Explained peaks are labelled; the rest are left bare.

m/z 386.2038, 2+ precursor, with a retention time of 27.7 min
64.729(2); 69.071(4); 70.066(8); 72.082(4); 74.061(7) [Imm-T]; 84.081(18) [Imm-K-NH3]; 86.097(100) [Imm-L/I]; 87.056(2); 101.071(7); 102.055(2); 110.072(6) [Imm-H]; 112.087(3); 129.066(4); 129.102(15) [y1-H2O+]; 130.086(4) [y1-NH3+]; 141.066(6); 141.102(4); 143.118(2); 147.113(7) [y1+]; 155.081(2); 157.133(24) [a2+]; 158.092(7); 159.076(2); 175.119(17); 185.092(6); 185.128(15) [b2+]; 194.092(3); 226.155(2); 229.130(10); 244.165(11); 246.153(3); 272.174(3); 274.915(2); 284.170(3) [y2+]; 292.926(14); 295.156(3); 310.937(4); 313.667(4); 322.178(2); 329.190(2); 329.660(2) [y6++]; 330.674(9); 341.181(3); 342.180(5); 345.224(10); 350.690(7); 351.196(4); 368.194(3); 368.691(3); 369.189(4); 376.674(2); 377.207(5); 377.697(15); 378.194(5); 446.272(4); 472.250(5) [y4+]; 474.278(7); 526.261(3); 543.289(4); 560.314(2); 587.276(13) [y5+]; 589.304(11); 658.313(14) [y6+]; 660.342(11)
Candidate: IADTSHK (prob. 0.95)
Mods: none
Elemental formula: C32H54N10O12
Calculated mass: 770.3923 Da
Order taken from the database: T4-S5

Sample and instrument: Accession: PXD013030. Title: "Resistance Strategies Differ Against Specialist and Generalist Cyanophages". Conditions of this sample: organism: Synechococcus; treatment: cyanophage infection. Enzyme: trypsin. Fragmentation: HCD; instrument: Q Exactive.